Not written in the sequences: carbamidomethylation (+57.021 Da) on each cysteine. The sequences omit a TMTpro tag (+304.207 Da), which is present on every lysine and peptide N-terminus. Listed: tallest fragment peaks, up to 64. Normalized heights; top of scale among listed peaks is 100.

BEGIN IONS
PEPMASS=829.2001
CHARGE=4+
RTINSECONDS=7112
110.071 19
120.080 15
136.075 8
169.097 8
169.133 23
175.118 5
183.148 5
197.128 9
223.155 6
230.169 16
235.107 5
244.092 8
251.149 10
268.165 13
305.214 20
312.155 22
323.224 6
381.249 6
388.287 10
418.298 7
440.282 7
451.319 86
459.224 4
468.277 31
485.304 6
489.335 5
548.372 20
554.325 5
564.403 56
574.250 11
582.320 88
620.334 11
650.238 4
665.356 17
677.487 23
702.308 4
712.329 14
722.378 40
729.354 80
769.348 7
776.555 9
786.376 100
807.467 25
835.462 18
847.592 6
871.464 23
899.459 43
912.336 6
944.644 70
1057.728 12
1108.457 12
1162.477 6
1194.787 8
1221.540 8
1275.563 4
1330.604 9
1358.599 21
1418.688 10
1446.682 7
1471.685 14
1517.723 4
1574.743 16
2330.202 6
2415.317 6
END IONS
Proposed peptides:
  YNM[+15.9949]GLPVDFDQYNELHLPAVILK: 99%
Modified residues: oxidation on M3 | Monoisotopic mass: 3312.7714 Da | Error: -0.0 ppm | Cleavages seen: 13 of 22 | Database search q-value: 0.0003 | Protein match: Rho GTPase-activating protein 1 (Arhgap1, Q5FWK3) | Protein positions: 297-319 | Order not fixed by the main ion series: P6-L15
Assignments:
110.07 imm(H)
120.08 imm(F)
136.08 imm(Y)
169.10 PA internal
169.13 PV-CO internal
197.13 PV internal
223.16 LH-CO internal
244.09 DQ internal
251.15 LH internal
268.17 GLP internal
305.21 whole tag
312.16 PVD internal
381.25 LPAV internal
440.28 a1+
451.32 y1+
459.22 PVDF internal
468.28 b1+
554.33 a2+
564.40 y2+
574.25 PVDFD internal
582.32 b2+
665.36 b3-CH4SO+
677.49 y3+
702.31 PVDFDQ internal
712.33 b3-NH3+
722.38 b4-CH4SO+
729.35 b3+
769.35 b4-NH3+
776.56 y4+
786.38 b4+
835.46 b5-CH4SO+
847.59 y5+
871.46 a5+
899.46 b5+
944.64 y6+
1057.73 y7+
1194.79 y8+
2415.32 y18+

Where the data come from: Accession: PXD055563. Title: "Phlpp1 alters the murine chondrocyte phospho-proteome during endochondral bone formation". In terms of species, the sample is from Mus musculus. Sample details: material: chondrocytes; extract: total protein (unenriched); fraction: 10. Proteins were subjected to digestion with trypsin. MS/MS acquired on Orbitrap Fusion Lumos.